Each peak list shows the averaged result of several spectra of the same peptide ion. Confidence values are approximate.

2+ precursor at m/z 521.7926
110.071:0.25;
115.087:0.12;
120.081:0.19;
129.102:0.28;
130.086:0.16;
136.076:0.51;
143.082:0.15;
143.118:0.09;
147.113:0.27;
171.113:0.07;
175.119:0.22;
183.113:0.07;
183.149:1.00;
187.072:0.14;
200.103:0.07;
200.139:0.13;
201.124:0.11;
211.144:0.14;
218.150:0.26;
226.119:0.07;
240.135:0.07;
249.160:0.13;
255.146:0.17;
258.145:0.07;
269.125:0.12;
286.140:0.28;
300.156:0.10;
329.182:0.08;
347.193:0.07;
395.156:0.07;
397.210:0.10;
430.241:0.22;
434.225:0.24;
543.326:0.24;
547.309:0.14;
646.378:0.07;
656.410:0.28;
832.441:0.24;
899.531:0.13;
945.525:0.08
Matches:
  PIGEVLSEAK (firm)
Modified residues: none
Explained intensity: 56%
Bonds covered: 8 of 9
Source protein: Ribosomal protein uS12 methylthiotransferase RimO (rimO, P0AEI4)
Position in protein: 170-179
Species: Escherichia coli
Ion assignments: 129.102 y1-H2O; 130.086 y1-NH3; 143.118 internal IG-CO; 147.113 y1; 171.113 internal IG; 183.149 a2; 187.072 internal GE; 200.139 y2-H2O; 201.124 y2-NH3; 211.144 b2; 218.150 y2; 286.140 internal GEV; 300.156 internal IGE; 329.182 y3-H2O; 347.193 y3; 397.210 b4; 434.225 y4; 547.309 y5; 646.378 y6; 832.441 y8; 945.525 y9

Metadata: The sample analysed here came from Escherichia coli. Ions fragmented via HCD.